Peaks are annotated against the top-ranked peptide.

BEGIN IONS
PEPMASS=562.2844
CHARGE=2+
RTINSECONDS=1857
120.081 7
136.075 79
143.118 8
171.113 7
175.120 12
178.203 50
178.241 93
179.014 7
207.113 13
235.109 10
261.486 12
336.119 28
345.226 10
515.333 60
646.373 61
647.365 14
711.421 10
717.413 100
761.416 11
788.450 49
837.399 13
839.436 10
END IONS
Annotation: 175.12 y1, 345.23 y3, 515.33 y5, 646.37 y6, 717.41 y7, 788.45 y8, 336.12 b3, 143.12 internal GI-CO, 171.11 internal GI, 207.11 internal YA-CO, 235.11 internal YA, 136.08 Imm-Y
Suggested sequence: GDYAAMGIAVR, confident
Elemental formula: C48H78N14O15S
Monoisotopic mass: 1122.5492 Da
Mass error: +4.5 ppm
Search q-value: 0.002
Stretches of unproven order: G1-Y3, G7-I8, A9-V10

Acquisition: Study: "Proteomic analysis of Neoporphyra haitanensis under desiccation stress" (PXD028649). Species: Pyropia haitanensis. Conditions of this sample: material: thalli; treatment: hydrated (control). Digestion: trypsin. Fragmentation: HCD; instrument: Orbitrap Fusion Lumos.